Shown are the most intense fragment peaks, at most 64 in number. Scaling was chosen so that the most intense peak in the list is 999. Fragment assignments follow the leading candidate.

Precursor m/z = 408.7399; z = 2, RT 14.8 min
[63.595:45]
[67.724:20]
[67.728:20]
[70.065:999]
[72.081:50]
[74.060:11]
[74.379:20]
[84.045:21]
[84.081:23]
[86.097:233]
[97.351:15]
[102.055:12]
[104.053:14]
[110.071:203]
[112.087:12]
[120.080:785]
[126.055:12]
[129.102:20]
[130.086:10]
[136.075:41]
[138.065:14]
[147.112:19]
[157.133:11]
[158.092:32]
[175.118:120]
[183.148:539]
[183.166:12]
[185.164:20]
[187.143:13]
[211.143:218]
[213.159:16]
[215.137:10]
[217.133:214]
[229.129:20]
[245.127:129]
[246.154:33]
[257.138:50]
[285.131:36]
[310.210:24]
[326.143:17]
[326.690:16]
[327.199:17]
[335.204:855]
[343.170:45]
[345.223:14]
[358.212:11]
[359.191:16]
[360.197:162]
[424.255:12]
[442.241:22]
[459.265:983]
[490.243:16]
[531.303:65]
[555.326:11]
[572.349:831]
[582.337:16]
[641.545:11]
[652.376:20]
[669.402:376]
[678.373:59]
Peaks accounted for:
imm(P)	70.07
imm(V)	72.08
imm(L/I)	86.10
imm(R-NH3)	112.09
imm(F)	120.08
y1-NH3	158.09
y1	175.12
internal PI-CO	183.15
internal IV-CO	185.16
internal PI	211.14
internal IV	213.16
a2	217.13
y2-NH3	229.13
b2	245.13
y2	246.15
internal PIV	310.21
y6-NH3 2+	326.69
internal IVN	327.20
y6 2+	335.20
y3-NH3	343.17
b3	358.21
y3	360.20
internal PIVN	424.26
y4-NH3	442.24
y4	459.27
y5-NH3	555.33
y5	572.35
y6-NH3	652.38
y6	669.40
Interpretation: FPIVNAR
Confidence in the match: confident
Calculated mass: 815.4654 Da
Precursor error: -0.2 ppm
Bonds covered: 6 of 6
Measured neutral mass: 815.465 Da
Order not fixed by the main ion series: none

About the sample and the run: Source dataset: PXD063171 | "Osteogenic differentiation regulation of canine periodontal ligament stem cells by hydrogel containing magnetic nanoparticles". Biological source: Canis lupus lupus. Protease used: trypsin. Mass spectrometer: Q Exactive.